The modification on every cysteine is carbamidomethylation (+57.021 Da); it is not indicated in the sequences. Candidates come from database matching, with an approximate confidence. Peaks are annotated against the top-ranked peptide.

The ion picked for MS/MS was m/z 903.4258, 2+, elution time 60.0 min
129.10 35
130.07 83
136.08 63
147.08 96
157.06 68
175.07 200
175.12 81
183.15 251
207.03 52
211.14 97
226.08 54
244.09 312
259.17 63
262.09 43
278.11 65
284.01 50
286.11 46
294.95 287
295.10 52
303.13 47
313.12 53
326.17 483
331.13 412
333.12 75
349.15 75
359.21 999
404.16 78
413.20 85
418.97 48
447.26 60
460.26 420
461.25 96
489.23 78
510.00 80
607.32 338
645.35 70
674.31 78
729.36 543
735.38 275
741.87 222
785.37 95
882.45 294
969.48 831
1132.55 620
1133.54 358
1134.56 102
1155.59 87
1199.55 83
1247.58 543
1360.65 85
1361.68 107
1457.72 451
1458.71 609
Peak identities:
175.12  y1 +R
359.21  y3 +PS
460.26  y4 +T
607.32  y5 +F
735.38  y6 +Q
882.45  y7 +F
969.48  y8 +S
1132.55  y9 +Y
1247.58  y10 +D
1360.65  y11 +L
1457.72  y12 +P
729.36  y12++
175.07  b2 +SS
674.31  b7
157.06  b2-H2O
244.09  b3-H2O
331.13  b4-H2O
147.08  a2
183.15  int. PL-CO
211.14  int. PL
326.17  int. PLD
413.20  int. SPLD
136.08  immonium Y
Best candidate: SSSSPLDYSFQFTPSR
Certainty: 99%
Next best: -
Chemical formula: C80H116N20O28
Monoisotopic mass: 1804.8268 Da
Mass error: +5.7 ppm
Protein: Serine/threonine-protein kinase PAK 5 (PAK5, Q9P286)
Position in protein: 223-238
Measured neutral mass: 1804.837 Da
Order not shown by the fragments: P14-S15

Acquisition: The origin of the sample is Homo sapiens. Fragmentation method: HCD.